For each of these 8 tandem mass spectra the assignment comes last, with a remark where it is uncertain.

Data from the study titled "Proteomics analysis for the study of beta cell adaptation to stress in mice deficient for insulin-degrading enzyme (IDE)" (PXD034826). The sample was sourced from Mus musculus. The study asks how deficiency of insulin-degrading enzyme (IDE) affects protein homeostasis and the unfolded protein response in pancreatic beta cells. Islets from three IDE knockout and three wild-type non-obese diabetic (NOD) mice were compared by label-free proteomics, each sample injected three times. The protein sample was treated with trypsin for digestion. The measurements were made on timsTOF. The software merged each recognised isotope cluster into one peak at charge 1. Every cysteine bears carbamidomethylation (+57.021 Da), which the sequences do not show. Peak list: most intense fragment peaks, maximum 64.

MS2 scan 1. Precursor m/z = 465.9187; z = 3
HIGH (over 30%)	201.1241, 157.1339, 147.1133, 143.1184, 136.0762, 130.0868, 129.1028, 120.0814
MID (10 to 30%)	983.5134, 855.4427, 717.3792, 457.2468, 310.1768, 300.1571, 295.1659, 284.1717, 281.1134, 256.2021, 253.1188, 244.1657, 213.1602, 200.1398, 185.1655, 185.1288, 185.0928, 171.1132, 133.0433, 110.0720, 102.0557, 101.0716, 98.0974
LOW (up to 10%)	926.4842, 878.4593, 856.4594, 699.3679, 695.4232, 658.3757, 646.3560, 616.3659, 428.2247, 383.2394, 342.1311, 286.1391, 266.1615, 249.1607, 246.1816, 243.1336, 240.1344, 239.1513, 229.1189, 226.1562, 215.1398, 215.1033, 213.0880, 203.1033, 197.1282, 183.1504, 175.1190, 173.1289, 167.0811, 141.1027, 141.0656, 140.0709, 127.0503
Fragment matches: Imm-Q (101.0716), Imm-H (110.0720), y1-18 (129.1028), y1-17 (130.0868), Imm-C(cam) (133.0433), y1 (147.1133), a2 (157.1339), b2 (185.1288), y2-18 (266.1615), y2 (284.1717), internal-DIG (286.1391), b3 (300.1571), y3 (383.2394), y7^2 (428.2247), y6 (695.4232), y7 (855.4427), y8 (926.4842), y9 (983.5134)
Shortlist:
  LADIGACAQIVHK	99%
Residues the ladder does not order: L1-A2, A8-I10

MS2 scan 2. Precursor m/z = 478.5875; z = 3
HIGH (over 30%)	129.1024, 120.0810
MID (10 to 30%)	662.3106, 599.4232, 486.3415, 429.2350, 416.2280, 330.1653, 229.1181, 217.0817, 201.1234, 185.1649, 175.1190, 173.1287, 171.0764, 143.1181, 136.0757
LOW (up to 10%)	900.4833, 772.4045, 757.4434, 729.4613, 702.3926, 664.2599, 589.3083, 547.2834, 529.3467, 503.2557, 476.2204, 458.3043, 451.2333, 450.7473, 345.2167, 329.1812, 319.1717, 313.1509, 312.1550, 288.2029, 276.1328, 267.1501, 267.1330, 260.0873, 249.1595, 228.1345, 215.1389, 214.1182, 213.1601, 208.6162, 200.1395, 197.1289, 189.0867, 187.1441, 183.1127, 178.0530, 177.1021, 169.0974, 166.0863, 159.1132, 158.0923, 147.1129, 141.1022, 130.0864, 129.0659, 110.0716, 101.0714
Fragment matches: Imm-Q (101.0714), Imm-H (110.0716), y1-17 (158.0923), y1 (175.1190), a2 (183.1127), y4^2 (208.6162), y3 (319.1717), y4 (416.2280), b4 (476.2204), y5 (503.2557), b5 (589.3083), b6 (702.3926)
Shortlist:
  (pyro)-QVQHILASASPSGR	90%
Residues the ladder does not order: Q1-H4, A7-A9, S12-G13

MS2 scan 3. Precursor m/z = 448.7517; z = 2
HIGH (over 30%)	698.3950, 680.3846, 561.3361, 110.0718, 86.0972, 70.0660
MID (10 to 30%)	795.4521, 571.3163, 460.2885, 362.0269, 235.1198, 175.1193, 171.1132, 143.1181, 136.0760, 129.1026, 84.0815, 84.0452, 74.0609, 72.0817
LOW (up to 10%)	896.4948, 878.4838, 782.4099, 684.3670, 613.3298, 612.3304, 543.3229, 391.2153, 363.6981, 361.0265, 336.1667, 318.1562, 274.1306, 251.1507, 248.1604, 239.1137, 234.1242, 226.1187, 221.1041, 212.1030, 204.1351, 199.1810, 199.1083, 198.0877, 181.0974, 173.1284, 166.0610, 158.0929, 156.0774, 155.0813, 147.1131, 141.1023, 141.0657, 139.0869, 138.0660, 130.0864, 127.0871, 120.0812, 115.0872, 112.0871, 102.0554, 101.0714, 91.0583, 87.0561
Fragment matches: Imm-P (70.0660), a1 (74.0609), Imm-L/I (86.0972), Imm-H (110.0718), Imm-R-17 (112.0871), y1-17 (158.0929), a2 (171.1132), y1 (175.1193), b2-18 (181.0974), b2 (199.1083), internal-HT-18 (221.1041), internal-PH (235.1198), internal-HT (239.1137), b3-18 (318.1562), b3 (336.1667), y4 (460.2885), y5-18 (543.3229), y5 (561.3361), y6-18 (680.3846), y6 (698.3950), y7 (795.4521), prec (896.4948)
Shortlist:
  TPHTATLR	99%
Residues the ladder does not order: A5-L7

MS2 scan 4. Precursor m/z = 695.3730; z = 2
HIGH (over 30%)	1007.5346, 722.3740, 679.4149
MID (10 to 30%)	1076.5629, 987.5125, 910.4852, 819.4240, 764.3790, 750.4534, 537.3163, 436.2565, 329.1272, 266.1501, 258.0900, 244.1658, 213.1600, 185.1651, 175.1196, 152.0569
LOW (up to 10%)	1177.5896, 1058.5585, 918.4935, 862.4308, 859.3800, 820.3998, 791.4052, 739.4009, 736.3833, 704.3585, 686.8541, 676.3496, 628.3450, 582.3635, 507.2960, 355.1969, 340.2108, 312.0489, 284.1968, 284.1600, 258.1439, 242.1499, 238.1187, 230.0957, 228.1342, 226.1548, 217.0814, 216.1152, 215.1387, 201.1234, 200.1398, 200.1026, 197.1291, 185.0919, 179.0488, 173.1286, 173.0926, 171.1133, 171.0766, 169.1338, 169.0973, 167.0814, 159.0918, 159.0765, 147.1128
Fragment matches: y1 (175.1196), a2 (185.1651), b2 (213.1600), b3 (284.1968), y5 (676.3496), prec-17^2 (686.8541), b9 (987.5125), y10 (1177.5896)
Shortlist:
  VLAVTETCLVER	90%
Residues the ladder does not order: V1-L2, V4-T7, C8-L9, V10-E11

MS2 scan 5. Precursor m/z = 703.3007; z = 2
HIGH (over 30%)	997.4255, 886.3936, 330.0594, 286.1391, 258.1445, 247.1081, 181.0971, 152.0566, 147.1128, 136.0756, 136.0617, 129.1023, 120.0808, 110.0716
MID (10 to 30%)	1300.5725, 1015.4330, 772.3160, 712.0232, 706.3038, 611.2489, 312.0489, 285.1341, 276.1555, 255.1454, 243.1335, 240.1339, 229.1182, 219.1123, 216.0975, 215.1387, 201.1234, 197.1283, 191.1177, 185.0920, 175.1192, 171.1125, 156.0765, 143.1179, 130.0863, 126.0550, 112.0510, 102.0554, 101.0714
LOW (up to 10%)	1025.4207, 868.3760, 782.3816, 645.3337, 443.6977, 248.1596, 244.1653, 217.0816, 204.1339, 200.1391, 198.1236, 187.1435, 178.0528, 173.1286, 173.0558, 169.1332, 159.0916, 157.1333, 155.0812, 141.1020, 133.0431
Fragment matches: -
Shortlist: unassigned

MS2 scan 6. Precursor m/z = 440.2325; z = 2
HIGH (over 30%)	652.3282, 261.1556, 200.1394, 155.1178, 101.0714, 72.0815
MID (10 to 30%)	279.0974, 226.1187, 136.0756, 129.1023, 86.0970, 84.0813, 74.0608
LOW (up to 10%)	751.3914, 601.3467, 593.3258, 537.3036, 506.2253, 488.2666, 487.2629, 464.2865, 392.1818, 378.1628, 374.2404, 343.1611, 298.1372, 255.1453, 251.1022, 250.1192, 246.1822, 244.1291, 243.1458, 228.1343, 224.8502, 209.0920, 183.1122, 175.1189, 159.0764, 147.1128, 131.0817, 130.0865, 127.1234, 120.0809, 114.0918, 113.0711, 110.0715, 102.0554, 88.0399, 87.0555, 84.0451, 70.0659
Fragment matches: Imm-V (72.0815), Imm-K-17 (84.0813), Imm-L/I (86.0970), Imm-N (87.0555), Imm-D (88.0399), Imm-F (120.0809), y1-18 (129.1023), y1-17 (130.0865), y1 (147.1128), a2 (200.1394), internal-SGV-18 (226.1187), b2 (228.1343), internal-SGV (244.1291), y2 (246.1822), b3 (343.1611), y5 (537.3036), y6 (652.3282)
Shortlist:
  LNDFSGVK	35%

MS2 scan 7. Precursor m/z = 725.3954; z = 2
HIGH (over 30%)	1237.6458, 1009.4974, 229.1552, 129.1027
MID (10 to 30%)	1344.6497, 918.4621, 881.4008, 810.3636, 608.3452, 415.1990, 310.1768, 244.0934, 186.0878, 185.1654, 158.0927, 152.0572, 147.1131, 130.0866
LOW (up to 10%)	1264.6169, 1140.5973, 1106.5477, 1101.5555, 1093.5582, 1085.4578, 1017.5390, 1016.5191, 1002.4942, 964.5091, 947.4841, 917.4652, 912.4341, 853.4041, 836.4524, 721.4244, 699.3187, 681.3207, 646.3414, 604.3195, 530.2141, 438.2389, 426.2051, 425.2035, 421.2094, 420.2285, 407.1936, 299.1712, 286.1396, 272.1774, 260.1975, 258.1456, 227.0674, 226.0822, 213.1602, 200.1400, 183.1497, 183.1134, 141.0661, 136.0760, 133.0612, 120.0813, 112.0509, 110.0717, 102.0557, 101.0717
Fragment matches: -
Shortlist: no confident match

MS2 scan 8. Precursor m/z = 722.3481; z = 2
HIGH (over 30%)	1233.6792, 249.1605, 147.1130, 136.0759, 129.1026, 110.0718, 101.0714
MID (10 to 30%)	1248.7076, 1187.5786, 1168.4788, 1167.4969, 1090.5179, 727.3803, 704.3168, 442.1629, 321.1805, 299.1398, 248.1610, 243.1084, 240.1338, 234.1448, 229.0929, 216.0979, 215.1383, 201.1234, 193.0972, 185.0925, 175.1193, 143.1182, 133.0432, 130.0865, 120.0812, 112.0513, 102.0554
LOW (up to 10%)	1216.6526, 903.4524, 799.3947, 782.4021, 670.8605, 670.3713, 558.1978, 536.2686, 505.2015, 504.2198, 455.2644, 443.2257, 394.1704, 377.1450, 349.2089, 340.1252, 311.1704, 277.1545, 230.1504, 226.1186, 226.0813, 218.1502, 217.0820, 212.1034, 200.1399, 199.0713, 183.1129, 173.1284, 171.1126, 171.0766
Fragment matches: -
Shortlist: no confident match